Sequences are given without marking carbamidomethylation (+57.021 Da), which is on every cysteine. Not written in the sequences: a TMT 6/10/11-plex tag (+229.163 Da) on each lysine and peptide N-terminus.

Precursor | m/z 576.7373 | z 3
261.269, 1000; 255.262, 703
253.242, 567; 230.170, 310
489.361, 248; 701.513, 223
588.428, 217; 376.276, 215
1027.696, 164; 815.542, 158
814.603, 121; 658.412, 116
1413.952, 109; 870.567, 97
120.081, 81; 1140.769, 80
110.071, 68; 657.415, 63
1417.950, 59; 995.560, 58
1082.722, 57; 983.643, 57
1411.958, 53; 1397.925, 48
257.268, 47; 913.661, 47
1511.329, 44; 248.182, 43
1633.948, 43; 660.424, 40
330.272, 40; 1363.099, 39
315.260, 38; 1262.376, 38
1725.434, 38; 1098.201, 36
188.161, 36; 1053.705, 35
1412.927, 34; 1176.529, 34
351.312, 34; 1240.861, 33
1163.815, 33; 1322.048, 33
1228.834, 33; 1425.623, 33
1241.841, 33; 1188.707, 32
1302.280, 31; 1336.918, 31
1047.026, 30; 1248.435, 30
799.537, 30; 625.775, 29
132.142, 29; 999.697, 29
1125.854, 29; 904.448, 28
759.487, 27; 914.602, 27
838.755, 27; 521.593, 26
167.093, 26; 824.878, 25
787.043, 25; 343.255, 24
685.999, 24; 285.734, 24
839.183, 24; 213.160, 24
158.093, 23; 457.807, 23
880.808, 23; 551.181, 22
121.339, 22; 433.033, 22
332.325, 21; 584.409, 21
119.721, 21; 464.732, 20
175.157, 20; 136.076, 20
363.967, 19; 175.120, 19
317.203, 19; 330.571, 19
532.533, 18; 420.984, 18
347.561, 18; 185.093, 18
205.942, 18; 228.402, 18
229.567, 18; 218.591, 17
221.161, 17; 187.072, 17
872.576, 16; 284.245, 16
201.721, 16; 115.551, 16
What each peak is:
| m/z | ion |
|---|---|
| 376.276 | y1+ |
| 489.361 | y2+ |
| 588.428 | y3+ |
| 701.513 | y4+ |
| 814.603 | y5+ |
| 913.661 | y6+ |
| 343.255 | b1+ |
| 815.542 | b3+ |
| 914.602 | b4+ |
| 457.807 | b4++ |
| 1027.696 | b5+ |
| 1140.769 | b6+ |
| 315.260 | a1+ |
| 999.697 | a5+ |
| 230.170 | tag ion |
First choice: LKDVLLVLK
ID confidence: high
Formula: C74[13C]12H153N14[15N]3O18
Calculated mass: 1727.1893 Da
Precursor error: +0.4 ppm
Intensity explained: 28%
Bonds covered: 7 of 8
Source protein: Cullin-5 (MGAL_10B017527, A0A8B6GC79)
Location: 432-440
Organism: Mytilus galloprovincialis
Measured neutral mass: 1727.190 Da
Order not shown by the fragments: K2-D3

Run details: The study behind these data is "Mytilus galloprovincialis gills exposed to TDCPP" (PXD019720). Organism of origin: Mytilus galloprovincialis. Conditions of this sample: run type: fraction series; material: gills; mixed conditions: control, solvent control (acetone) and TDCPP 10 µg/L at 7 and 28 days; extract: high pH reversed-phase peptide fraction; fraction: fraction 8. Digestion of the proteins employed trypsin. Note that the instrument was LTQ Orbitrap Elite.